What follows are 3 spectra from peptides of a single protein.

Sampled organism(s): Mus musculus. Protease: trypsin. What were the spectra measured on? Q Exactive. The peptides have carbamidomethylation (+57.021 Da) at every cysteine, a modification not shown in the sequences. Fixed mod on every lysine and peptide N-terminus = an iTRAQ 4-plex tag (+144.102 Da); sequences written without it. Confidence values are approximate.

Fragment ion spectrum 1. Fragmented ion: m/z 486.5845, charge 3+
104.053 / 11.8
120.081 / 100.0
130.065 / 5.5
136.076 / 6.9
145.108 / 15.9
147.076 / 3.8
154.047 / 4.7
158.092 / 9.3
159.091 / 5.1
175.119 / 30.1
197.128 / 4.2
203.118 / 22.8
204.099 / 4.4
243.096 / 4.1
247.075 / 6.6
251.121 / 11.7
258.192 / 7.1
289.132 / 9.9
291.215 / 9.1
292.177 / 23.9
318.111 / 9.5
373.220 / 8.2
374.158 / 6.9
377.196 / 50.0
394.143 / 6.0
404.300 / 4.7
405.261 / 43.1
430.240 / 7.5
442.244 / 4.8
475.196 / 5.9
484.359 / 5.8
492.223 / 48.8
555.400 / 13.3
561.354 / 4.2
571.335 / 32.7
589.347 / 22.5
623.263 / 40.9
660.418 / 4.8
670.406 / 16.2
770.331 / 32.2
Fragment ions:
- y1, 175.12
- y3, 377.20
- y4, 492.22
- y5, 623.26
- y6, 770.33
- b1, 292.18
- b2, 405.26
- b4, 589.35
- y1-NH3, 158.09
- y2-NH3, 289.13
- y4-NH3, 475.20
- b4-H2O, 571.34
- b5-H2O, 670.41
- a4, 561.35
- int. MD, 247.08
- int. MDA, 318.11
- int. FMD, 394.14
- Imm-M, 104.05
- Imm-F, 120.08
- whole tag, 145.11
First choice: FLPSVFMDAMR (prob. 99%)

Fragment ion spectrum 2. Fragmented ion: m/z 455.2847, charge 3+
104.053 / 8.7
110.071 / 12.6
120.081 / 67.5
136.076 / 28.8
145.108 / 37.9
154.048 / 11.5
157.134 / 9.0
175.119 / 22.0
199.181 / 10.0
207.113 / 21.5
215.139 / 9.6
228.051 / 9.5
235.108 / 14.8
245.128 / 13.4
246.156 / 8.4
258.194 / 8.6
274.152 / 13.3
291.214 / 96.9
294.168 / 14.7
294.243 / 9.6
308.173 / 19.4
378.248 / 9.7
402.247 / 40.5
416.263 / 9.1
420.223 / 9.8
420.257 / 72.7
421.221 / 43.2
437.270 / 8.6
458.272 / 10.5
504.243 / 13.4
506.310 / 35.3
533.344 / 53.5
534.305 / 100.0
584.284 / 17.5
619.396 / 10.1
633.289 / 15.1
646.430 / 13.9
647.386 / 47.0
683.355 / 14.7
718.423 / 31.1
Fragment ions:
- y1, 291.21
- y2, 420.26
- y3, 533.34
- y4, 646.43
- b1, 274.15
- b2, 421.22
- b3, 534.31
- b4, 647.39
- b5, 718.42
- y2-H2O, 402.25
- a1, 246.16
- a3, 506.31
- a4, 619.40
- Imm-F, 120.08
- whole tag, 145.11
First choice: EFLIALLEK (prob. 99%)

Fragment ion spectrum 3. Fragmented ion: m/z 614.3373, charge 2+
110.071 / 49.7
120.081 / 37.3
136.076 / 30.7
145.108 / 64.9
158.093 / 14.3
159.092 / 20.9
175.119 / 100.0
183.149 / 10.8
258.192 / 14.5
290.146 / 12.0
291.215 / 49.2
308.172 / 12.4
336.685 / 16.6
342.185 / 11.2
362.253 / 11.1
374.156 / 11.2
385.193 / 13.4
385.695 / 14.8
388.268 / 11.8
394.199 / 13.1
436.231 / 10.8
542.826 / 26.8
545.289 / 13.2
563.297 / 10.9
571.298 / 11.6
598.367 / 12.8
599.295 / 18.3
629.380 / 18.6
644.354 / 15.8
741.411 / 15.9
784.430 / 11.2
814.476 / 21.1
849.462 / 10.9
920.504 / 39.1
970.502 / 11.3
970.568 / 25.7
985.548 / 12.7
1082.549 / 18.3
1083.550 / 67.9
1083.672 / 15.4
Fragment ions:
- y1, 175.12
- y5, 629.38
- y7, 849.46
- y8, 920.50
- b1, 308.17
- b3, 436.23
- b4, 599.30
- y1-NH3, 158.09
- a4, 571.30
- int. PML, 342.19
- Imm-Y, 136.08
- whole tag, 145.11
First choice: YAGYPMLIR (prob. 99%)

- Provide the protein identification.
  DnaJ heat shock protein family (Hsp40) member C13 (Dnajc13, D4AFX7).